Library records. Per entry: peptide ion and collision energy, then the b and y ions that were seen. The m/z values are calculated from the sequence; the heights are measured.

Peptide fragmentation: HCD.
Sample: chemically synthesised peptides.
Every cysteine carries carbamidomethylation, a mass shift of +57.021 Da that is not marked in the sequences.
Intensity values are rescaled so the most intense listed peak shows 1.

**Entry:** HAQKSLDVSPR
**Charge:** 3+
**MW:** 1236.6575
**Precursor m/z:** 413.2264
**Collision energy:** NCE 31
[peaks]
573.299;1.000 y5
458.272;0.808 y4
359.204;0.429 y3
175.119;0.420 y1
272.172;0.386 y2
209.103;0.356 b2
773.415;0.303 y7
686.383;0.248 y6
390.704;0.183 b7(2+)
465.257;0.183 b4
233.132;0.134 b4(2+)
333.190;0.134 b6(2+)
276.648;0.106 b5(2+)
337.162;0.090 b3
552.289;0.086 b5
451.259;0.080 y8(2+)
550.807;0.079 y10(2+)
901.510;0.072 y8
665.373;0.056 b6

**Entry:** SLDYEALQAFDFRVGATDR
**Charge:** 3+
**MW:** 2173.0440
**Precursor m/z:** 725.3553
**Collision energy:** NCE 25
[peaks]
987.471;1.000 y17(2+)
783.905;0.728 y14(2+)
848.426;0.604 y15(2+)
748.386;0.438 y13(2+)
929.958;0.415 y16(2+)
691.844;0.380 y12(2+)
316.150;0.327 b3
201.123;0.253 b2
627.815;0.250 y11(2+)
461.249;0.134 y8(2+)
592.296;0.105 y10(2+)
679.293;0.064 b6
518.762;0.054 y9(2+)
608.256;0.054 b5
175.119;0.051 y1
921.490;0.041 y8
479.214;0.041 b4
519.252;0.038 y5
792.377;0.030 b7
991.473;0.014 b9
618.321;0.011 y6
387.714;0.008 y7(2+)
920.436;0.005 b8
391.194;0.004 y3
892.436;0.004 b16(2+)
1138.542;0.003 b10
1253.568;0.003 b11

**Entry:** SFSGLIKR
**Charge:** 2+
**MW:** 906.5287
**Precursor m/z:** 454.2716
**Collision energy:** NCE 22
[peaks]
673.436;1.000 y6
337.221;0.499 y6(2+)
235.108;0.348 b2
586.404;0.212 y5
410.756;0.176 y7(2+)
416.298;0.110 y3
175.119;0.079 y1
322.140;0.070 b3
303.214;0.051 y2
529.382;0.050 y4
293.705;0.035 y5(2+)
492.245;0.034 b5
605.329;0.018 b6
379.161;0.016 b4
820.504;0.010 y7

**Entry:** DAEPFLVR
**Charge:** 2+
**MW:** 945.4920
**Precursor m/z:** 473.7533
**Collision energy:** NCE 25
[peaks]
631.393;1.000 y5
316.200;0.445 y5(2+)
187.071;0.403 b2
316.114;0.175 b3
760.435;0.116 y6
274.187;0.071 y2
534.340;0.061 y4
175.119;0.053 y1
387.271;0.046 y3
267.674;0.016 y4(2+)
380.721;0.013 y6(2+)
673.319;0.004 b6
413.167;0.002 b4
416.240;0.001 y7(2+)

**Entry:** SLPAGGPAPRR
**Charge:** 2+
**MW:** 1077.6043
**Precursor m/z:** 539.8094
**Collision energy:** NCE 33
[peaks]
439.751;1.000 y9(2+)
878.495;0.091 y9
175.119;0.066 y1
710.406;0.040 y7
201.123;0.036 b2
781.443;0.032 y8
355.706;0.028 y7(2+)
904.500;0.026 b10
496.293;0.026 y10(2+)
596.363;0.025 y5
653.384;0.021 y6
327.196;0.007 y6(2+)
298.176;0.007 b3
428.273;0.006 y3
391.225;0.006 y8(2+)